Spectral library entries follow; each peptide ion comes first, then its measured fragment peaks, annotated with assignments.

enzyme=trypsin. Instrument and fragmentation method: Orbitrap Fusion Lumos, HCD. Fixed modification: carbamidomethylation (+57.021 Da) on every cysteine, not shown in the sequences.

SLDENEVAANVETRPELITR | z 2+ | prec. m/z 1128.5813
120.081	10	?
125.395	16	?
125.451	14	?
125.506	9	?
126.055	33	?
127.039	12	?
129.103	10	?
138.055	100	?
144.066	10	?
145.050	11	?
163.061	13	?
168.066	34	?
173.129	10	a2
175.119	47	y1
178.175	23	?
186.077	25	?
201.124	8	b2
204.087	87	?
244.093	10	int EN
245.077	10	int DE
274.093	8	?
276.168	9	y2
316.151	8	b3
343.162	8	int NEV
359.119	7	int DEN
366.140	13	?
488.163	8	int DENE
493.294	10	?
502.336	27	y4
582.215	8	?
629.267	8	?
670.269	8	b6-H2O
671.255	10	b6-NH3
688.281	20	b6
728.431	45	y6
735.408	12	y13++
784.943	25	y14++
849.469	9	y15++
906.487	29	y16++
949.454	24	?
962.002	13	y17-H2O++
968.563	12	y8-NH3
971.007	86	y17++
985.581	27	y8
1028.525	9	y18++
1064.480	22	?
1097.599	15	y9-NH3
1106.570	21	?
1119.576	22	prec-H2O++
1120.071	49	prec-NH3++
1177.570	8	?
1196.675	8	y10-NH3
1291.609	15	?
1310.715	17	y11-NH3
1338.743	8	?
1381.746	26	y12-NH3
1409.778	12	?
1422.639	11	?
1452.783	39	y13-NH3
1469.809	9	y13
1493.680	8	?
1528.728	12	b14
1551.853	11	y14-NH3
1754.828	12	b16
Chance of being right: 0.99

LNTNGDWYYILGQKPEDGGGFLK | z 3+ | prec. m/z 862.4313
120.081	60	immonium F
129.102	34	y1-H2O
130.087	11	y1-NH3
136.076	77	immonium Y
138.055	9	?
141.103	9	?
147.113	16	y1
159.092	27	immonium W
175.119	18	?
178.177	26	?
183.113	23	?
183.149	11	?
200.140	11	a2
211.108	18	b2-NH3
216.098	17	int NT
228.135	41	b2
230.078	10	int DGG
240.135	9	?
244.093	11	?
249.160	9	?
251.103	10	?
257.140	11	?
258.109	9	?
260.197	11	y2
285.135	17	?
299.171	9	int LGQ
327.134	9	int YY
339.203	18	?
360.193	11	?
371.715	9	?
402.247	25	?
426.199	17	b4-NH3
455.150	9	?
517.274	14	?
539.286	9	?
541.253	9	?
578.331	26	y6
655.296	16	?
673.359	10	y13++
693.358	10	y7
703.297	16	?
726.331	16	?
742.422	96	?
811.435	16	y15++
841.491	17	?
855.375	34	?
892.968	13	y16++
919.453	100	y9
970.535	16	?
986.002	10	y17++
1018.441	17	?
1047.552	22	y10
1067.548	9	?
1072.026	8	y19++
1084.578	27	?
1145.472	13	?
1197.664	12	?
1232.630	52	y12
1268.697	12	?
1345.714	37	y13
1405.581	30	?
1458.801	15	y14
1476.629	9	?
1621.864	11	y15
Chance of being right: 0.99

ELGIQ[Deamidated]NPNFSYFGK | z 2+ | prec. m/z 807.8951
120.081	7	immonium F
129.103	9	y1-H2O
130.087	4	y1-NH3
136.076	7	immonium Y
143.118	55	int LG-CO
147.113	7	y1
171.113	14	int LG
184.109	3	int NP-CO
186.124	6	y2-H2O
197.129	22	?
199.072	4	?
204.135	34	y2
212.104	24	int NP
215.140	75	a2
225.124	62	b2-H2O
226.083	9	?
243.111	4	?
243.135	23	b2
244.094	9	int Q[Deamidated]N
251.103	4	int SY
254.151	24	?
282.146	12	b3-H2O
295.129	4	?
300.156	52	b3
331.177	5	?
351.204	39	y3
359.172	16	int PNF
367.235	49	?
380.163	3	int FSY-H2O
385.246	14	a4
395.230	14	b4-H2O
398.173	4	int FSY
413.241	6	b4
428.194	10	?
429.203	4	?
437.180	4	?
444.189	4	?
446.204	10	int PNFS
473.215	4	int NPNF
480.237	7	y8++
514.267	26	y4
563.264	4	?
581.274	6	?
584.248	5	?
591.258	9	?
601.300	36	y5
609.270	9	int PNFSY
705.301	4	?
728.343	5	?
739.314	3	?
748.369	22	y6
756.338	8	int PNFSYF
845.389	3	y7-NH3
862.412	13	y7
941.455	5	y8-H2O
942.446	8	y8-NH3
959.465	100	y8
1056.486	6	y9-NH3
1073.509	29	y9
1184.543	10	y10-H2O
1185.540	12	y10-H2O isotope
1202.553	27	y10
1213.524	4	?
1372.661	12	y12
Chance of being right: 0.98